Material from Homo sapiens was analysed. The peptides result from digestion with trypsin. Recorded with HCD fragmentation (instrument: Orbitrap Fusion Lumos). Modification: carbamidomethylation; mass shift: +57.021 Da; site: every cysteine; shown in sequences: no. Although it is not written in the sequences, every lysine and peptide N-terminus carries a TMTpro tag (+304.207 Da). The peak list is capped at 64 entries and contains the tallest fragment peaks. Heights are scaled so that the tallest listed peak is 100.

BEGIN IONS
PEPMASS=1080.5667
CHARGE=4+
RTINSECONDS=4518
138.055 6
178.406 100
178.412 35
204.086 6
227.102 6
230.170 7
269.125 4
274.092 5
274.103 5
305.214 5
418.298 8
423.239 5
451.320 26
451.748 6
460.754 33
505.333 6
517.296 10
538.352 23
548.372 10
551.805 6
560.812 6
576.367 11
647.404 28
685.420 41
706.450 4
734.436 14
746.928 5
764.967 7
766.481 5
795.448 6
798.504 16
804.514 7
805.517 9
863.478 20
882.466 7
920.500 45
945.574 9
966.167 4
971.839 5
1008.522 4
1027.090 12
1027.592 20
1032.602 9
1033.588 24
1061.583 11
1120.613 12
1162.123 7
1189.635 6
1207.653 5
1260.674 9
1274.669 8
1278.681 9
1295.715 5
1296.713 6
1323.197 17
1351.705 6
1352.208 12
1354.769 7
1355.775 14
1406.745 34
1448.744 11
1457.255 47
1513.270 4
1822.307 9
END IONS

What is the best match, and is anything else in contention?
SLAASEGLSSAQPNGPPEAEPRPPQSPASTASFIFSK
Probability: 98%
Close rivals: none

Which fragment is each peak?
451.32: y1+ | 538.35: y2+ | 685.42: y3+ | 798.50: y4+ | 945.57: y5+ | 1032.60: y6+ | 1061.58: y17++ | 882.47: y22+++ | 1351.71: y23++ | 1457.26: y25++ | 971.84: y25+++ | 505.33: b2+ | 576.37: b3+ | 647.40: b4+ | 734.44: b5+ | 863.48: b6+ | 920.50: b7+ | 1033.59: b8+ | 1120.61: b9+ | 1207.65: b10+ | 1278.68: b11+ | 1406.75: b12+ | 1448.74: y25-NH3++ | 1189.64: b10-H2O+ | 1260.67: b11-H2O+ | 548.37: a3+ | 227.10: internal PE | 269.13: internal PNG | 274.10: internal SEG | 305.21: cleaved tag | 1352.21: y23++ 13C